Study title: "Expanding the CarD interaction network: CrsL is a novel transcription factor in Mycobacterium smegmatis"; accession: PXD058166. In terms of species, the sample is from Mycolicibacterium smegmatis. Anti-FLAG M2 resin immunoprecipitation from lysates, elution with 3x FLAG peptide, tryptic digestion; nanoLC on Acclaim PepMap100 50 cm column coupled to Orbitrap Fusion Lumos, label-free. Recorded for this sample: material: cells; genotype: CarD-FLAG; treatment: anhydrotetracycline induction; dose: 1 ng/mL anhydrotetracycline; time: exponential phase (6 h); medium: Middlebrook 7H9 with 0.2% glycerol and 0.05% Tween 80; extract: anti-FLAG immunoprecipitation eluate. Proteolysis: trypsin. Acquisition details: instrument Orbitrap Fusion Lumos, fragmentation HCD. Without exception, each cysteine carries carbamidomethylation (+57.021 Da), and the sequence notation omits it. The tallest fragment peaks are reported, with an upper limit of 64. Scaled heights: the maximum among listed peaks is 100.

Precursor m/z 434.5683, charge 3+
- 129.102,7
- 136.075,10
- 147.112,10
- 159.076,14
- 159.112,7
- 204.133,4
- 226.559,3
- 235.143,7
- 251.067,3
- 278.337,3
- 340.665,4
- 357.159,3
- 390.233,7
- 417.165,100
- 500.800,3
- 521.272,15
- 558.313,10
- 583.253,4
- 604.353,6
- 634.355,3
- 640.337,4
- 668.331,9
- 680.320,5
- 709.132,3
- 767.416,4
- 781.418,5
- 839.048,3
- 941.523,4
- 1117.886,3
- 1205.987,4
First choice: DADRPLLMGSVK
Reliability: 0.99
Mods: none; Elemental formula: C55H96N16O18S; Precursor mass error: +1.6 ppm; Explained intensity: 33%; Taxon: Mycolicibacterium smegmatis; Residues whose order the peaks leave open: D1-A2, R4-L6, G9-V11
Assignments:
129.10: y1-18
147.11: y1
159.08: a2
390.23: y4
500.80: y9^2
521.27: y5
558.31: y10^2
634.36: y6
640.34: a6
668.33: b6
781.42: b7